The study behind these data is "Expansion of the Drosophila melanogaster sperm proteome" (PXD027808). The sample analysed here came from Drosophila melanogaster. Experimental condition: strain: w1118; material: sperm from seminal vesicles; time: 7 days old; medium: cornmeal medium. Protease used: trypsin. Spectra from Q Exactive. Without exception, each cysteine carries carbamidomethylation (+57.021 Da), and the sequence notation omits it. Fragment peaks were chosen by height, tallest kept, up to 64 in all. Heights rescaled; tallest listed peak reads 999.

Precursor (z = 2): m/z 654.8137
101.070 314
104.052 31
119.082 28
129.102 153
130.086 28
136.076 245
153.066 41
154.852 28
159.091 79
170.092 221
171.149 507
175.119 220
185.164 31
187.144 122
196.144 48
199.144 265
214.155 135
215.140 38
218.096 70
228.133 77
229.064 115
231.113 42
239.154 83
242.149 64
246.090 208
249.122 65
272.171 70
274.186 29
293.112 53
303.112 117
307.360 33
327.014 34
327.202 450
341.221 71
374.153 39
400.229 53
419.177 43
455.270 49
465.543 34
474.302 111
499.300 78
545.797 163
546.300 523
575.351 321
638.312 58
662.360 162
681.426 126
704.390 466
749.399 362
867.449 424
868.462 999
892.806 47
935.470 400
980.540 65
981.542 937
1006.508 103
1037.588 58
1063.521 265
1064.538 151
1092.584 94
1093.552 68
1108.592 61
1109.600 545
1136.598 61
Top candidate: NMGAWSYVQPR
Posterior probability: 0.99
Formula: C58H85N17O16S
Theoretical neutral mass: 1307.6081 Da
Precursor error: +3.6 ppm
Share of listed intensity explained: 27%
Bond coverage: 9 of 10
Neutral mass: 1307.613 Da
Residues whose order the peaks leave open: N1-M2
Ions assigned:
| m/z | ion |
|---|---|
| 101.070 | Q immonium |
| 104.052 | M immonium |
| 136.076 | Y immonium |
| 159.091 | W immonium |
| 175.119 | y1 |
| 218.096 | a2 |
| 229.064 | b2-NH3 |
| 246.090 | b2 |
| 272.171 | y2 |
| 303.112 | b3 |
| 374.153 | b4 |
| 400.229 | y3 |
| 499.300 | y4 |
| 662.360 | y5 |
| 749.399 | y6 |
| 935.470 | y7 |
| 1006.508 | y8 |
| 1063.521 | y9 |
Likely interfering peptide: VVQLYETSLVR [z=2] - b2 199.144, y2 274.186, b3 327.202, y4 474.302, y5 575.351, y6 704.390, y7 867.449, y8 980.540, y9 1108.592